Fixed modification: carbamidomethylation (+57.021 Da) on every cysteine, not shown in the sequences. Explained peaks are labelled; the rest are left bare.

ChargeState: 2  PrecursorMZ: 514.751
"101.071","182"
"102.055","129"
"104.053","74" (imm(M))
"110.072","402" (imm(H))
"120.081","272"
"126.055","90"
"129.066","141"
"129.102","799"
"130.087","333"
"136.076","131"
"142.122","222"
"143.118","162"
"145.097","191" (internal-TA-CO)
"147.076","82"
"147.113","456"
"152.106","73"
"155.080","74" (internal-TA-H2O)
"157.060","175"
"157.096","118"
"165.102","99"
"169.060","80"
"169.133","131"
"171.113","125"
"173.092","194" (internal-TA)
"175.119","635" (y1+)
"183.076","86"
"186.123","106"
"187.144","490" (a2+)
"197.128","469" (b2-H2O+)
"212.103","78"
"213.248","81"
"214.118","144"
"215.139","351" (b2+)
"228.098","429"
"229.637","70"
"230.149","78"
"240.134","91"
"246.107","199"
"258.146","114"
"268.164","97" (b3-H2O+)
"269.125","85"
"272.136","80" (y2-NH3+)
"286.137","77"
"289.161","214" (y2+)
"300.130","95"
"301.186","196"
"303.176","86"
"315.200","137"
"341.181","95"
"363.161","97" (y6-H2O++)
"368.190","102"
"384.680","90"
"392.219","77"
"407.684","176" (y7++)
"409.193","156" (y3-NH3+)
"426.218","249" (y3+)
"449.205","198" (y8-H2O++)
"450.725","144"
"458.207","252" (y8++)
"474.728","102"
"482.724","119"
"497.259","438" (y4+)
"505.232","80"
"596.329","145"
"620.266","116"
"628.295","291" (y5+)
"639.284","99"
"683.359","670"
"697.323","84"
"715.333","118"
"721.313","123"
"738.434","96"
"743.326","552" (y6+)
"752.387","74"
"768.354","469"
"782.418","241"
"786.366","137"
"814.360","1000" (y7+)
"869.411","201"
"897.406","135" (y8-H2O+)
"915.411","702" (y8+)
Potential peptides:
- ITAS[Formyl]MAHNR, probable
Modified residues: formylation on S4; Elemental formula: C41H69N15O14S; Monoisotopic mass: 1027.4869 Da; Intensity explained: 45%; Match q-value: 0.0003; From protein: Band 3 anion transport protein (Slc4a1, P04919); Protein positions: 309-317; Precursor neutral mass: 1027.487 Da; Order not fixed by the main ion series: none

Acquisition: Sample origin: Mus musculus. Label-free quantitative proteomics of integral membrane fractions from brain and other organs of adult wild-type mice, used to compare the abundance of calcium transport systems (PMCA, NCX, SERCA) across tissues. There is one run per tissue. The sample: genotype: wild type; material: heart; extract: integral membrane fraction (carbonate-extracted); time: adult. Digestion enzyme: trypsin.